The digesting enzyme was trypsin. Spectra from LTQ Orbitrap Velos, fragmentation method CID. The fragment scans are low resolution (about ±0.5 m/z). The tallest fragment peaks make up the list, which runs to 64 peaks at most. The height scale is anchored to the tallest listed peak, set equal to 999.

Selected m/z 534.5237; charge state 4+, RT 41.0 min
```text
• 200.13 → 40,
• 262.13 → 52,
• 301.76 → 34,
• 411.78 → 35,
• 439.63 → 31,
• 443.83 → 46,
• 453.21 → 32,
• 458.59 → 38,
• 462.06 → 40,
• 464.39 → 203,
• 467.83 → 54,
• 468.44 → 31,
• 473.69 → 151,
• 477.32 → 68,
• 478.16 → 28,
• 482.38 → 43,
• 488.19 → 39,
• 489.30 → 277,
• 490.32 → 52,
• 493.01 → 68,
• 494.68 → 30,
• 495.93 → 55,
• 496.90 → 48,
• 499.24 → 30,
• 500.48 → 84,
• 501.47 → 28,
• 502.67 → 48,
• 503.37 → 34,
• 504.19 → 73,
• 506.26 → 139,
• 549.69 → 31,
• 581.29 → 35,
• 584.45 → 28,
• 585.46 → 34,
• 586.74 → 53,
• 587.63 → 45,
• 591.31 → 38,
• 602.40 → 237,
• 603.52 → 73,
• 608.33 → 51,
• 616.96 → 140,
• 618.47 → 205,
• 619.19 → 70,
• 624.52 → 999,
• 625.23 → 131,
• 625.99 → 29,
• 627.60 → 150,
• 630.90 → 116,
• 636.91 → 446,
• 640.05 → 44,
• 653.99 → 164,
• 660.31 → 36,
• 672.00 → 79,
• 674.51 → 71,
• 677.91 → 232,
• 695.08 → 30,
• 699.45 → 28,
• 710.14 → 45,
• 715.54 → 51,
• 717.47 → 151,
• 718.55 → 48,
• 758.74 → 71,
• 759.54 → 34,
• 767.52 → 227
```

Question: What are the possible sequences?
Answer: NIHIMEKHDNWDLTQLK (confidence 99%)

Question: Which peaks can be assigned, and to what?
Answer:
y15^3+ 636.91
y4 489.30
y5 602.40
b12^2+ 767.52
b11^3+ 473.69
y6 717.47
b10^2+ 616.96
y8-H2O^2+ 500.48
y5 M+1 603.52
y4 M+1 490.32
y6 M+1 718.55
a2 200.13

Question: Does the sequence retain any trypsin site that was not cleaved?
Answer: 1, located after K7.

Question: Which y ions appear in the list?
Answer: y4, y5, y6 and y15.